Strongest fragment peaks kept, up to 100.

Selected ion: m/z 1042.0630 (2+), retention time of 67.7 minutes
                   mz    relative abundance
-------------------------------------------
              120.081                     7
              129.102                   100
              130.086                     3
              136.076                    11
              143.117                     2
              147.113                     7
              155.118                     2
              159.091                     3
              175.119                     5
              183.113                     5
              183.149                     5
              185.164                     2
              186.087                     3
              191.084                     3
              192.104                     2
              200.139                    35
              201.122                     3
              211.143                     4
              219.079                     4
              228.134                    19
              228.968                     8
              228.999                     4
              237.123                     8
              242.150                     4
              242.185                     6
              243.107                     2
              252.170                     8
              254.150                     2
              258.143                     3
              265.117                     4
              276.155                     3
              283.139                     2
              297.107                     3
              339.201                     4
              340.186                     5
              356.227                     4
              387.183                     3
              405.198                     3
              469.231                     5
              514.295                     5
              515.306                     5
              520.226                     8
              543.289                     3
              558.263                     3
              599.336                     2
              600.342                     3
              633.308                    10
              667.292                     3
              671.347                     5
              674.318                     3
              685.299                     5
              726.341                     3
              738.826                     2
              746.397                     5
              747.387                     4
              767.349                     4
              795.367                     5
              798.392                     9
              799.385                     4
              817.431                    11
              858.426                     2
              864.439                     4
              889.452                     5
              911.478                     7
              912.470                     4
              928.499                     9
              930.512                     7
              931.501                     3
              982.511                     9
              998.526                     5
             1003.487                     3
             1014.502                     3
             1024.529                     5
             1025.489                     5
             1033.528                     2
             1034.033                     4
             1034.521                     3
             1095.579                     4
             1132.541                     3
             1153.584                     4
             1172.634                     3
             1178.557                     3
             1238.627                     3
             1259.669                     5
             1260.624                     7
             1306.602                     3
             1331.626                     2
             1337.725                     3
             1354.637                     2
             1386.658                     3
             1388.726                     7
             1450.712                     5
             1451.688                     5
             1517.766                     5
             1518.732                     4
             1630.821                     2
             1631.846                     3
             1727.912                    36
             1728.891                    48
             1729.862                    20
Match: NLKPLEESEIIAIIDEEK (high)
Modifications: none
Error: +0.9 ppm
Intensity explained: 48%
Measured neutral mass: 2082.111 Da
Peak labels: y1-H2O+ 129.102, y1-NH3+ 130.086, y1+ 147.113, a2+ 200.139, b2+ 228.134, y2-H2O+ 258.143, y2+ 276.155, b3-NH3+ 339.201, int(PLE) 340.186, b3+ 356.227, y3-H2O+ 387.183, y3+ 405.198, int(PLEE) 469.231, y4+ 520.226, y5+ 633.308, int(PLEESE) 685.299, y6+ 746.397, y7+ 817.431, y15++ 864.439, b8+ 911.478, y16++ 928.499, y8+ 930.512, y10+ 1172.634, y11+ 1259.669, b12+ 1337.725, y12+ 1388.726, y13+ 1517.766, y14+ 1630.821, y15+ 1727.912

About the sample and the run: The sample: organism: Metallosphaera javensis and Candidatus Micrarchaeota ARM-1; material: whole cells; treatment: co-culture with symbiont ARM-1. The peptides come from proteins digested with trypsin. MS2 spectra: HCD, acquired on Orbitrap Exploris 480.